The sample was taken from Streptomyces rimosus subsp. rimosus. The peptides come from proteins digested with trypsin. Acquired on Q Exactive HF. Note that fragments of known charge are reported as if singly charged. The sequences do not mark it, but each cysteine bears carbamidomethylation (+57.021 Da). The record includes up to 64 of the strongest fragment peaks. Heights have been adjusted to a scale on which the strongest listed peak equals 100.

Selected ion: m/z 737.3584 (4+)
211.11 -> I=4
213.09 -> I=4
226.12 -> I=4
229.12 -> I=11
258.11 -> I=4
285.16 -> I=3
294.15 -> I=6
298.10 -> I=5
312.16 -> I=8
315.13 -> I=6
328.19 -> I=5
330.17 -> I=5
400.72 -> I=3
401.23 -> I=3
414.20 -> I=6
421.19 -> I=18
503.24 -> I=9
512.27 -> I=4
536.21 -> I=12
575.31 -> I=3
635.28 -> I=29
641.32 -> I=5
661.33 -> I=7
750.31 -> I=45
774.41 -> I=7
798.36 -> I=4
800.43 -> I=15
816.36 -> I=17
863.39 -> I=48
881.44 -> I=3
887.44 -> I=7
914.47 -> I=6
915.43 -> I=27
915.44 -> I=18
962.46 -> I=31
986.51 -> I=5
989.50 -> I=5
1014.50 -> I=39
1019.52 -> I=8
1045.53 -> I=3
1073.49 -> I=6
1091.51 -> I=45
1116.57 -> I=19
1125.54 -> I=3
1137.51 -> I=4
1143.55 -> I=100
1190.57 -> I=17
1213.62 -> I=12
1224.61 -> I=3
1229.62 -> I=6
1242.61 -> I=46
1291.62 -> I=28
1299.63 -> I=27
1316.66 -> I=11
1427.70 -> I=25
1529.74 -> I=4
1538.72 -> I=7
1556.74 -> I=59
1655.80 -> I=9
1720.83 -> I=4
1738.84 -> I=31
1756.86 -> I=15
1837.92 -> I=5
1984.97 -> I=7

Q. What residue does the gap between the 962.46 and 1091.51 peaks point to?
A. Observed difference: 129.05. Matching residue: glutamate (E). Residue mass: 129.04.

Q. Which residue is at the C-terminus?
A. Arginine, symbol R.

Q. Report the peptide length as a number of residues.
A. 26 residues in total.

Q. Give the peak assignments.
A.
421.19  y3 +MDR
536.21  y4 +D
635.28  y5 +V
750.31  y6 +D
863.39  y7 +L
962.46  y8 +V
1091.51  y9 +E
1190.57  y10 +V
1291.62  y11 +T
503.24  b4
816.36  b7 +PSE
915.43  b8 +V
1014.50  b9 +V
1143.55  b10 +E
1242.61  b11 +V
1299.63  b12 +G
1427.70  b13 +Q
1556.74  b14 +E
1655.80  b15 +V
1756.86  b16 +T
1984.97  b18 +VE
1073.49  y9-18
798.36  b7-18
1125.54  b10-18
1224.61  b11-18
641.32  b12-18^2
1538.72  b14-18
1738.84  b16-18
1837.92  b17-18
887.44  a8
986.51  a9
229.12  int(ID)
258.11  int(QE)
285.16  int(VGQ)
312.16  int(EVT-18)
315.13  int(GQE)
328.19  int(EVV)
330.17  int(EVT)
414.20  int(EVGQ)
512.27  int(PSEVV)

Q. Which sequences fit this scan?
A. HIDHPSEVVEVGQEVTVEVLDVDMDR - 0.99

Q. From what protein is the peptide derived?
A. S1 motif domain-containing protein (SRIMR7_31195, A0ABY3Z946), residues 247 to 272.

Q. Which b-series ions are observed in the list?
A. b4, b7, b8, b9, b10, b11, b12, b13, b14, b15, b16 and b18.

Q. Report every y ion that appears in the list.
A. y3, y4, y5, y6, y7, y8, y9, y10 and y11.

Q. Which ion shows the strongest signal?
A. m/z 1143.55, ion b10, the first 10 residues (HIDHPSEVVE), charge 1+.